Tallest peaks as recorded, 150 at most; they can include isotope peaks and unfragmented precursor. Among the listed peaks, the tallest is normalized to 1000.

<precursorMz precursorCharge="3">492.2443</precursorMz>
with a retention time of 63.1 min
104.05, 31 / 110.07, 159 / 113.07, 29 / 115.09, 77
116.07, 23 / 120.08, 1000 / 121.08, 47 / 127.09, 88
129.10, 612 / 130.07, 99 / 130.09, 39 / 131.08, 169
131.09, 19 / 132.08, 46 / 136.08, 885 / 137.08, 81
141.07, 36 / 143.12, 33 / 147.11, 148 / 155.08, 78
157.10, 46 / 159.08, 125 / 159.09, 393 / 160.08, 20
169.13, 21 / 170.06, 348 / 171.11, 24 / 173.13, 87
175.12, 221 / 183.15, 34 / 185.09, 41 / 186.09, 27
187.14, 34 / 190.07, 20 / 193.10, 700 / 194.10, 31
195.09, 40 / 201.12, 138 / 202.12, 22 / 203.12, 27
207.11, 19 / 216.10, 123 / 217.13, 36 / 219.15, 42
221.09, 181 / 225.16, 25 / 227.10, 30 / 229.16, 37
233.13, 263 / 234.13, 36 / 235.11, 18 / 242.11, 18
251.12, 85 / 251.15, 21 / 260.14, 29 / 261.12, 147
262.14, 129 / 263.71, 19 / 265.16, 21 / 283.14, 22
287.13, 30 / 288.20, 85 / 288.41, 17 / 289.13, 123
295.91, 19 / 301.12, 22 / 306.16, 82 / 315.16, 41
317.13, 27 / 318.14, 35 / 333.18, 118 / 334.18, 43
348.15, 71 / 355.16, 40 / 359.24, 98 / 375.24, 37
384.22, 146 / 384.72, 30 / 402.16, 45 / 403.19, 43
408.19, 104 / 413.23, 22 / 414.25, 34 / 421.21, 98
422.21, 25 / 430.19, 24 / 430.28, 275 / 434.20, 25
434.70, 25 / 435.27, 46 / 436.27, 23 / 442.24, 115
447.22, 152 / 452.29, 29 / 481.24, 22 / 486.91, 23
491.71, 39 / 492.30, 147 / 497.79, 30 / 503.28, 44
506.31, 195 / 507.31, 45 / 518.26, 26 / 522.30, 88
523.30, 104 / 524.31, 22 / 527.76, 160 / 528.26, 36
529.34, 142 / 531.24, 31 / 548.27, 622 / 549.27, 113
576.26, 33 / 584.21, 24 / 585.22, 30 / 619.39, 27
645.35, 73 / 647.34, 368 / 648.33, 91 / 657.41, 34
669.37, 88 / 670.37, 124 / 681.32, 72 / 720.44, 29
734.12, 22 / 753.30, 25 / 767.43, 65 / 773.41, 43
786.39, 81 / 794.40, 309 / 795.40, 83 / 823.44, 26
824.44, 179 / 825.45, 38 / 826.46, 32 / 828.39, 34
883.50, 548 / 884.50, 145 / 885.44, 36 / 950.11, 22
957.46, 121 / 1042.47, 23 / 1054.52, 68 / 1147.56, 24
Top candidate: GYLSPYFVTNADK (0.99)
PTMs: none
Elemental formula: C69H99N15O21
Theoretical neutral mass: 1473.7140 Da
Mass error: -2.0 ppm
From protein: Chaperonin GroEL (groEL1, A1B877)
Species: Paracoccus denitrificans
Observed mass: 1473.711 Da
Residues whose order the peaks leave open: G1-Y2, L3-S4
Peak identities: [(147.11, "y1"), (262.14, "y2"), (333.18, "y3"), (447.22, "y4"), (548.27, "y5"), (647.34, "y6"), (794.40, "y7"), (957.46, "y8"), (1054.52, "y9"), (527.76, "y9++"), (221.09, "b2"), (421.21, "b4"), (518.26, "b5"), (681.32, "b6"), (828.39, "b7"), (129.10, "y1-H2O"), (130.09, "y1-NH3"), (315.16, "y3-H2O"), (430.19, "y4-NH3"), (531.24, "y5-NH3"), (403.19, "b4-H2O"), (193.10, "a2"), (157.10, "int. SP-CO"), (173.13, "int. LS-CO"), (185.09, "int. SP"), (186.09, "int. NA"), (201.12, "int. LS"), (216.10, "int. TN"), (233.13, "int. PY-CO"), (261.12, "int. PY"), (287.13, "int. TNA"), (301.12, "int. NAD"), (348.15, "int. SPY"), (402.16, "int. TNAD"), (408.19, "int. PYF"), (120.08, "immonium F"), (136.08, "immonium Y"), (121.08, "immonium F isotope"), (137.08, "immonium Y isotope"), (194.10, "a2 isotope"), (234.13, "int. PY-CO isotope"), (334.18, "y3 isotope"), (422.21, "b4 isotope"), (528.26, "y9++ isotope"), (549.27, "y5 isotope"), (795.40, "y7 isotope")]

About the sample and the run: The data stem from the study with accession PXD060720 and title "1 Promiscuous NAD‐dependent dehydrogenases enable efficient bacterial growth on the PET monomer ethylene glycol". The biological source of the sample is Paracoccus denitrificans SD1. The sample: material: cells. Proteolysis was carried out with trypsin. Mass spectrometer: Orbitrap Exploris 480. Fragmentation method: HCD.